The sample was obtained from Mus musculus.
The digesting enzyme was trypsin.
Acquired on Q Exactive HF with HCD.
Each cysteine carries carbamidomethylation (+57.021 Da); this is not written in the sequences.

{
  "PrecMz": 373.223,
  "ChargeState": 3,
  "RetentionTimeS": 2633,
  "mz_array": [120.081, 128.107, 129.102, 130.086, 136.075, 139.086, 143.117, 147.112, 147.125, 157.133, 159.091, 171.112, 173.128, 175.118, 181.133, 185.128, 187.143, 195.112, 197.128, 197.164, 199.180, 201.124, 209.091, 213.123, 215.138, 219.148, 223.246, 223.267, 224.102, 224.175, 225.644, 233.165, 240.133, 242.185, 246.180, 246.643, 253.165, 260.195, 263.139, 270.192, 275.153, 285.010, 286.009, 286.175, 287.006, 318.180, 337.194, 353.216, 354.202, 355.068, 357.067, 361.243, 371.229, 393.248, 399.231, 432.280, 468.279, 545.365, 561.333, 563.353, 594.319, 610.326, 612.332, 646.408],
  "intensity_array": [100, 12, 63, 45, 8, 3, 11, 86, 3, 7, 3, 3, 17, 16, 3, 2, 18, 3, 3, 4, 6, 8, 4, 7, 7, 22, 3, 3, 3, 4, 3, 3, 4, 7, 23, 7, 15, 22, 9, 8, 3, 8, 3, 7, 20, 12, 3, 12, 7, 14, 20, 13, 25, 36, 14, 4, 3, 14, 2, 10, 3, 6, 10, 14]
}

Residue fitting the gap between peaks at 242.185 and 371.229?
The separation is 129.044, consistent with glutamate (E) at residue mass 129.043.

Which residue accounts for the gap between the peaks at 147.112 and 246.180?
Between the peaks lies a gap of 99.068, matching valine (V), for which the residue mass is 99.068.

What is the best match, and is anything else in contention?
KLEPSGIFVK - 99%

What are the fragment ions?
147.112 y1, 246.180 y2, 393.248 y3, 197.128 y3++, 563.353 y5, 242.185 b2, 371.229 b3, 468.279 b4, 612.332 b6, 129.102 y1-H2O, 130.086 y1-NH3, 224.175 b2-H2O, 353.216 b3-H2O, 354.202 b3-NH3, 594.319 b6-H2O, 143.117 internal GI-CO, 171.112 internal GI, 318.180 internal GIF, 120.081 Imm-F

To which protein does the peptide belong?
Multiple PDZ domain protein (Mpdz, Q8VBX6), residues 400 to 409.

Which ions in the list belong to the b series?
b2, b3, b4 and b6.

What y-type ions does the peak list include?
y1, y2, y3 and y5.

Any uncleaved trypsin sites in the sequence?
The number of missed sites is 1: after K1.